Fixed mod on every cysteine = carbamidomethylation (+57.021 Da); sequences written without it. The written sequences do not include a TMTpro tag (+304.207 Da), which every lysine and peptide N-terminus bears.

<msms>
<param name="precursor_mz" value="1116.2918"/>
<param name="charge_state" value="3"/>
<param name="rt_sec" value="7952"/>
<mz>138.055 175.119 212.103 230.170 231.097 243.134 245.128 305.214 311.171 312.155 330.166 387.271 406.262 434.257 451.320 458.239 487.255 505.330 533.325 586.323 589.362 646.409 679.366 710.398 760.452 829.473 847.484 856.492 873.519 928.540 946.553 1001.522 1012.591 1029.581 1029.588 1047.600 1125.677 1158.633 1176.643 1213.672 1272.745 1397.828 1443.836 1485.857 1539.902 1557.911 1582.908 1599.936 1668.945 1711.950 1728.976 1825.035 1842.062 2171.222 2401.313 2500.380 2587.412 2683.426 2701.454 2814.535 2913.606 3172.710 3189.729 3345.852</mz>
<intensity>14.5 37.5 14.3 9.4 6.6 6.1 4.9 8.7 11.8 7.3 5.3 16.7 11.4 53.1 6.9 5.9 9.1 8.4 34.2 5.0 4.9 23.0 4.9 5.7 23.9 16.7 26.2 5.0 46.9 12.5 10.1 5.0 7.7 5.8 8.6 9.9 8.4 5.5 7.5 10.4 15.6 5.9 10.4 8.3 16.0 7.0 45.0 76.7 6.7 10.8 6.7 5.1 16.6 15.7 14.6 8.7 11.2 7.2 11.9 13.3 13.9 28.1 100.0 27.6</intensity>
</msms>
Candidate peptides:
* EVLNSVTELSEIEPNVFLRPFLEVIR - confident, 99%
PTMs: only the fixed ones | Elemental formula: C147[13C]7H249N35[15N]2O45 | Calculated monoisotopic mass: 3345.8509 Da | Matched intensity: 74% | Bond coverage: 15 of 25 | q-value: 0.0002 | Protein: Golgi-specific brefeldin A-resistance guanine nucleotide exchange factor 1 (Gbf1, Q6DFZ1) | Taxon: Mus musculus | Measured neutral mass: 3345.854 Da | Stretches of unproven order: S10-E11, P14-R19, P20-E23, V24-I25
Annotation: 175.119 is y1, 212.103 is internal PN, 231.097 is internal TE, 243.134 is internal EL, 245.128 is internal PF, 305.214 is cleaved tag, 311.171 is internal PNV, 312.155 is internal VTE-H2O, 330.166 is internal VTE, 387.271 is y3, 406.262 is a1, 434.257 is b1, 458.239 is internal PNVF, 487.255 is internal PFLE, 505.330 is a2, 533.325 is b2, 586.323 is internal PFLEV, 646.409 is b3, 760.452 is b4, 829.473 is b5-H2O, 847.484 is b5, 856.492 is y7-NH3, 873.519 is y7, 928.540 is b6-H2O, 946.553 is b6, 1012.591 is y8-NH3, 1029.581 is y17++, 1029.588 is b7-H2O, 1047.600 is b7, 1125.677 is y9-NH3, 1158.633 is b8-H2O, 1176.643 is b8, 1272.745 is y10-NH3, 1485.857 is y12-NH3, 1582.908 is y13-NH3, 1599.936 is y13, 1711.950 is y14-NH3, 1728.976 is y14, 1825.035 is y15-NH3, 1842.062 is y15, 2171.222 is y18, 2401.313 is y20, 2500.380 is y21, 2587.412 is y22, 2683.426 is y23-H2O, 2701.454 is y23, 2814.535 is y24, 2913.606 is y25

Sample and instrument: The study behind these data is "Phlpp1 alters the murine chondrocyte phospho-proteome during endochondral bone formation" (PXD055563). Material from Mus musculus was analysed. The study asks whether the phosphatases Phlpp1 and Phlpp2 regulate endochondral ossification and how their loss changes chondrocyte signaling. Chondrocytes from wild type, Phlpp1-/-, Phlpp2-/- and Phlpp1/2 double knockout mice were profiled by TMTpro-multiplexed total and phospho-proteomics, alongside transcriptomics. Experimental condition: material: chondrocytes; extract: total protein (unenriched); fraction: 03. Protease used: trypsin. Instrument | Orbitrap Fusion Lumos.